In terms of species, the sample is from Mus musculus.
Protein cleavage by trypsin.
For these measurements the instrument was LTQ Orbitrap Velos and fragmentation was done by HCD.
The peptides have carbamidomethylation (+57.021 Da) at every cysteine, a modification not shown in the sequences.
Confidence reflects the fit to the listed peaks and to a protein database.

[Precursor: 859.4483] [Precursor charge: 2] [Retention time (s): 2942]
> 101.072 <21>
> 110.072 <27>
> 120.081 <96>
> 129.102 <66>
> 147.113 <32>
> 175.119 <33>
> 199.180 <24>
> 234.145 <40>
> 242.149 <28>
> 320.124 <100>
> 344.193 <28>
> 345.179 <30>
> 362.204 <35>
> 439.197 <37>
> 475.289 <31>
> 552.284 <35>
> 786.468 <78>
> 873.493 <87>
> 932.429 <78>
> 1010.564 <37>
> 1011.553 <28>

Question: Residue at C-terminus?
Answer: Lysine (K).

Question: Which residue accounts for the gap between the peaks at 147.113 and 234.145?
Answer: The two peaks differ by 87.032; this matches serine (S), residue mass 87.032.

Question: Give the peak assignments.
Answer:
| m/z | ion |
|---|---|
| 147.113 | y1 +K |
| 234.145 | y2 +S |
| 362.204 | y3 +Q |
| 475.289 | y4 +L |
| 786.468 | y7 +PTI |
| 1010.564 | y9 +HS |
| 320.124 | b3 +FGD |
| 932.429 | b8 |
| 129.102 | y1-H2O |
| 344.193 | y3-H2O |
| 345.179 | y3-NH3 |
| 242.149 | int LQ |
| 101.072 | imm(Q) |
| 110.072 | imm(H) |
| 120.081 | imm(F) |

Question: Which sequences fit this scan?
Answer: FGDFLQHSPTILQSK, 99%

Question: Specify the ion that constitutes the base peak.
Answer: The peak at m/z 320.124 is the ion b3, which here means the first 3 residues (FGD), charge 1+.

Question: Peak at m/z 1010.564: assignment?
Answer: The peak at m/z 1010.564 is the ion y9, which here means the last 9 residues (HSPTILQSK), charge 1+.